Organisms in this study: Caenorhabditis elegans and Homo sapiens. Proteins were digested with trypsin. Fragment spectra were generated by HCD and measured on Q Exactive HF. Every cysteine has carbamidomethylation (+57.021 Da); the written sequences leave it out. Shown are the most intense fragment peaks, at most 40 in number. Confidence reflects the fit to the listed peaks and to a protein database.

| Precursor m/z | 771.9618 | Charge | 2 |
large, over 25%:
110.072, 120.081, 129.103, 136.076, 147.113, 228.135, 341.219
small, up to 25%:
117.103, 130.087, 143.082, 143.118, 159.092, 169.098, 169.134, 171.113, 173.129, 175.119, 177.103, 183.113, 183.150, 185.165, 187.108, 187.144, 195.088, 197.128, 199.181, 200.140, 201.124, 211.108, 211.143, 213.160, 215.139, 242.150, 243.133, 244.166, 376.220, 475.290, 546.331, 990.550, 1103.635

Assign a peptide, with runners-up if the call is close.
VQLVIETTLAVAGTK
ID confidence: 99%

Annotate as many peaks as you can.
m/z 228.135: b2
m/z 341.219: b3
m/z 129.103: y1-H2O
m/z 147.113: y1
m/z 130.087: y1-NH3
m/z 211.108: b2-NH3
m/z 376.220: y4
m/z 1103.635: y11
m/z 242.150: internal-AVA
m/z 990.550: y10
m/z 475.290: y5
m/z 200.140: a2
m/z 546.331: y6

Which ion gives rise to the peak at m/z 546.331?
The ion y6 accounts for m/z 546.331: the last 6 residues (AVAGTK), charge 1+.